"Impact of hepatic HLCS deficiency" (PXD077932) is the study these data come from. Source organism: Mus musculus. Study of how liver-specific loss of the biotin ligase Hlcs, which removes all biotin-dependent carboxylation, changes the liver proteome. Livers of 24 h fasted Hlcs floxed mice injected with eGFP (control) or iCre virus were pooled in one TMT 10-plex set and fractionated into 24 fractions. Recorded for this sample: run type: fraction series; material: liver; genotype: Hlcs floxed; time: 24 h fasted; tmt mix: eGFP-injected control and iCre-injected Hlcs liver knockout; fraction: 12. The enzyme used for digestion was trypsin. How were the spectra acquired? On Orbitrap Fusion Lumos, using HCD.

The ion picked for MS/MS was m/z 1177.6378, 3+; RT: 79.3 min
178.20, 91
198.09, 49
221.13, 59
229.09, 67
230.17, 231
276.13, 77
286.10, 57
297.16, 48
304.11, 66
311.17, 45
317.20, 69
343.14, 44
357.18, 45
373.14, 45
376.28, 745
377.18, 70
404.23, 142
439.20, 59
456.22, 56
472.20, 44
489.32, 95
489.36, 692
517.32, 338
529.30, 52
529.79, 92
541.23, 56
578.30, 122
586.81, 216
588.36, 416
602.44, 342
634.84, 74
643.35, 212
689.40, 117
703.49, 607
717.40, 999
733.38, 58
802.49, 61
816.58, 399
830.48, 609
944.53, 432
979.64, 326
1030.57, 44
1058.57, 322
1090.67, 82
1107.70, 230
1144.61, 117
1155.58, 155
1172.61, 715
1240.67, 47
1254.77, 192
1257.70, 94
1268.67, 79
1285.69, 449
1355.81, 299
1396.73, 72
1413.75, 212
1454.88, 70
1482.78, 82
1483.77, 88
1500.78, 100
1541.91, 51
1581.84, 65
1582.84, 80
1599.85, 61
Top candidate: (+229.16)-SSIAELNNNIQSVSDTSSVTFQYLTLLK(+229.16)
Reliability: very strong
PTMs: a TMT 6/10/11-plex tag on the N-terminus and a TMT 6/10/11-plex tag on K28 | Calculated mass: 3529.8921 Da | Explained intensity: 89% | Bonds covered: 24 of 27 | Protein match: Fibrinogen beta chain (Fgb, Q8K0E8)
Matched peaks:
internal NN: 229.09
whole tag: 230.17
internal FQ: 276.13
internal SDT-18: 286.10
internal SDT: 304.11
b1: 317.20
internal NNN: 343.14
internal ELN: 357.18
y1: 376.28
internal TFQ: 377.18
b2: 404.23
internal FQY: 439.20
internal LNNN: 456.22
a3: 489.32
y2: 489.36
b3: 517.32
b4: 588.36
y3: 602.44
a5: 689.40
y4: 703.49
b5: 717.40
a6: 802.49
y5: 816.58
b6: 830.48
b7: 944.53
y6: 979.64
a8: 1030.57
b8: 1058.57
y7-17: 1090.67
y7: 1107.70
a9: 1144.61
b9-17: 1155.58
b9: 1172.61
y8: 1254.77
a10: 1257.70
b10-17: 1268.67
b10: 1285.69
y9: 1355.81
b11-17: 1396.73
b11: 1413.75
y10: 1454.88
b12-18: 1482.78
b12-17: 1483.77
b12: 1500.78
y11: 1541.91
b13-18: 1581.84
b13-17: 1582.84
b13: 1599.85